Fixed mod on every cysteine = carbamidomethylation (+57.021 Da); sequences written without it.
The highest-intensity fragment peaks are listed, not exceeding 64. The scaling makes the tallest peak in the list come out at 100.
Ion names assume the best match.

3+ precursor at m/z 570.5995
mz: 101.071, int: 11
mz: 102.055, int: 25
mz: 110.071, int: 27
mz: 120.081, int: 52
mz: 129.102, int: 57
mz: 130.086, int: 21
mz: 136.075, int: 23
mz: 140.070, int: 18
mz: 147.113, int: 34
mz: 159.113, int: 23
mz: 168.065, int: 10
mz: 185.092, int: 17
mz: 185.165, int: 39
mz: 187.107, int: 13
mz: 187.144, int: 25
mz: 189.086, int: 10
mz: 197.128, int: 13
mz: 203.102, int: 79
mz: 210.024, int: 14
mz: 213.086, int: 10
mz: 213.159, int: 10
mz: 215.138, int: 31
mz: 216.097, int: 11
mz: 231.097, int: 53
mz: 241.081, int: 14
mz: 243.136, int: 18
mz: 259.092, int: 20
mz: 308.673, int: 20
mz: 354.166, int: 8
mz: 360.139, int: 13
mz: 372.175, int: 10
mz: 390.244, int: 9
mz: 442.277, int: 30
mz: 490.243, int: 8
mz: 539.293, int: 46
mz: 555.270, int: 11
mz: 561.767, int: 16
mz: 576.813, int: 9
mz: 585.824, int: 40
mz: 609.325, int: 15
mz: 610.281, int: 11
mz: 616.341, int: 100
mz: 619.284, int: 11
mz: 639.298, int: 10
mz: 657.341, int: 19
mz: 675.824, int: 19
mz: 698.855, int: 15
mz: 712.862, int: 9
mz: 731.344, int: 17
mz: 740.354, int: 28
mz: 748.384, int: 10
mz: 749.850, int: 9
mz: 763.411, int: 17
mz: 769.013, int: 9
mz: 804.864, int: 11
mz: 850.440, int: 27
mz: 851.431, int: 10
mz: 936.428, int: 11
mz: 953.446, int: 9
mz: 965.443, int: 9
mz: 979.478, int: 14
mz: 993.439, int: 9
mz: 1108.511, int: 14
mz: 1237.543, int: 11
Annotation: y1+ at 147.113, y3+ at 390.244, y5+ at 616.341, y5++ at 308.673, y6+ at 763.411, y7+ at 850.440, y8+ at 979.478, y8++ at 490.243, y9+ at 1108.511, y10++ at 619.284, y11++ at 675.824, y12++ at 740.354, y13++ at 804.864, b2+ at 231.097, b3+ at 360.139, y1-H2O+ at 129.102, y1-NH3+ at 130.086, y10-H2O++ at 610.281, y12-H2O++ at 731.344, b2-H2O+ at 213.086, a2+ at 203.102, internal EE-H2O at 241.081, internal EE at 259.092, internal EEL-H2O at 354.166, internal EEL at 372.175, Imm-E at 102.055, Imm-F at 120.081
Putative peptide: TEELEEESFPERSK [0.99]
Modified residues: none
Formula: C72H112N18O30
Error: -1.5 ppm
Backbone bonds with an ion: 11 of 13
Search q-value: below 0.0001
Precursor neutral mass: 1708.777 Da

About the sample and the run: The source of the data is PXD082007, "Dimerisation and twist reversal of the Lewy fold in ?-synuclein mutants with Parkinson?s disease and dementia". The sample under study is from Homo sapiens. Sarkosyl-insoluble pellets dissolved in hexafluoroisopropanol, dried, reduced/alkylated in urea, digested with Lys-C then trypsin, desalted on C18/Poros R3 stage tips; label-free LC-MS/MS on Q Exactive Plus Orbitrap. Conditions of this sample: material: brain; extract: sarkosyl-insoluble fraction; clinical group: Parkinson's disease; method: label-free LC-MS/MS, Q Exactive Plus. Digest: trypsin. Fragmentation = HCD.